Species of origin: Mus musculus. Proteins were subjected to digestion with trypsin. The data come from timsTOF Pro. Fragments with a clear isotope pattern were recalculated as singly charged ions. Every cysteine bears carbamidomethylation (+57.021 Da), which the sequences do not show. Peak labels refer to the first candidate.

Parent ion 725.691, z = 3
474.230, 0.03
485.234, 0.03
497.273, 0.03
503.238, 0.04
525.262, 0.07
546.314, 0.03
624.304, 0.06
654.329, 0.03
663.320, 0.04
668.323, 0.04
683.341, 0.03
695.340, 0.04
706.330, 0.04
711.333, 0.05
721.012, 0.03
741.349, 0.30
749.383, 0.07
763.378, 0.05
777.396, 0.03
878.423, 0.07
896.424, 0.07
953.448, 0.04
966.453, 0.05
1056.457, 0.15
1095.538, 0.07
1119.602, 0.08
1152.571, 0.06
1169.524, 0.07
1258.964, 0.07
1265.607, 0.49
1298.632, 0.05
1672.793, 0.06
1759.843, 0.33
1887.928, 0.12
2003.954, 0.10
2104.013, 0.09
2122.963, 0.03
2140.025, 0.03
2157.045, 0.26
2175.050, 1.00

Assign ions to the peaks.
ion	m/z
b5-H2O	485.234
b5	503.238
y6-NH3	663.320
y17+++	668.323
b7	749.383
y13++	763.378
b8	878.423
y8	896.424
b17++	966.453
y9	1056.457
b10	1119.602
y10	1169.524
y14	1672.793
y15	1759.843
y16	1887.928
y18	2104.013
parent	2175.050

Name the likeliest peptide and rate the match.
#1 ATDKSFVEKLCSEQGNHPK (very high, 99%)